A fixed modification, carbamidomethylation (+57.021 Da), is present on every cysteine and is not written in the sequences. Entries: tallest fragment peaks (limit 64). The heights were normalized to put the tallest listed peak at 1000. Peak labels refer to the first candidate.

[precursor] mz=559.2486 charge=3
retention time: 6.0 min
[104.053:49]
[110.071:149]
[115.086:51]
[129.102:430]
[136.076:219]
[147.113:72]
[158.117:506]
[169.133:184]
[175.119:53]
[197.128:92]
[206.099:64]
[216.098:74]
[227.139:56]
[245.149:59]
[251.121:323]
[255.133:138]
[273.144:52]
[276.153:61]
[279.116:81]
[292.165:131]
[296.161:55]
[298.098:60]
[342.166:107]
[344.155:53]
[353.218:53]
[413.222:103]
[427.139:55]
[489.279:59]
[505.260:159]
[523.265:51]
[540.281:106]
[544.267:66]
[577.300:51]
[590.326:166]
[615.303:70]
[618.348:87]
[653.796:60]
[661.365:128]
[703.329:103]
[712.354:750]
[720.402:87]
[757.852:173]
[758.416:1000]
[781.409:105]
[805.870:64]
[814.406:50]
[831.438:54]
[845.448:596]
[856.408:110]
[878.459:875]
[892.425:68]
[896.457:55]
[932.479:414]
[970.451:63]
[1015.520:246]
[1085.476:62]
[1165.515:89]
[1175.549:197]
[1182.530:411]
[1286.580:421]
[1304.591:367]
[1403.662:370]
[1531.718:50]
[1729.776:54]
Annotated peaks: 104.053 is imm M, 110.071 is imm H, 175.119 is y1, 251.121 is a2, 279.116 is b2, 413.222 is y3, 544.267 is y4, 615.303 is y5, 712.354 is y6, 856.408 is y8, 970.451 is y9, 1085.476 is y10, 1182.530 is y11
Candidate: MFTNPDNGSPAMTHR [99%]
Mods: none
Mass error: -0.2 ppm
Intensity explained: 21%
Neutral mass: 1674.724 Da
Order not fixed by the main ion series: M1-F2, T3-N4, G8-S9, T13-H14

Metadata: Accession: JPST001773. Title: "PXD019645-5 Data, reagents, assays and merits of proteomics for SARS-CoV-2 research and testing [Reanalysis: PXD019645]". Digest: trypsin. Measurements were performed with Orbitrap Fusion Lumos as the instrument.